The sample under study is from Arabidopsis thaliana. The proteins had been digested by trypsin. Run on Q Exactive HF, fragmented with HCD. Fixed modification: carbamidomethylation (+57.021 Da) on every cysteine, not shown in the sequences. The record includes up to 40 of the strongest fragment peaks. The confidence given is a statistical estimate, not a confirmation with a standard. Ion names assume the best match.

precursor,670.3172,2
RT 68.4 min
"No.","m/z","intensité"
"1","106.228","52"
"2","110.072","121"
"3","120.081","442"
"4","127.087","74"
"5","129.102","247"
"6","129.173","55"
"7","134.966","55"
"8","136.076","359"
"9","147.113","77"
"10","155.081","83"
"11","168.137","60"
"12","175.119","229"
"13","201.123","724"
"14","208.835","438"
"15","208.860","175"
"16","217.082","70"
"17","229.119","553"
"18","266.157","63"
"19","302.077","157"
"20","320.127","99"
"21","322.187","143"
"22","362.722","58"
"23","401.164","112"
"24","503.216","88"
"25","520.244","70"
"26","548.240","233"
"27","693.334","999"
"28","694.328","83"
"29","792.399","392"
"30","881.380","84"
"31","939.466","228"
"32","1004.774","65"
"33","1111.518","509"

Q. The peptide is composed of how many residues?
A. A total of 12 residues.

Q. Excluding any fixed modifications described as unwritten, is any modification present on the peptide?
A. Negative.

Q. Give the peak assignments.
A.
* 175.119 = y1
* 322.187 = y2
* 693.334 = y6
* 792.399 = y7
* 939.466 = y8
* 1111.518 = y10
* 229.119 = b2
* 401.164 = b4
* 548.240 = b5
* 201.123 = a2
* 520.244 = a5
* 320.127 = internal GDF
* 120.081 = imm. F

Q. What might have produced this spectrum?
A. VEGDFVGNAEFR 99%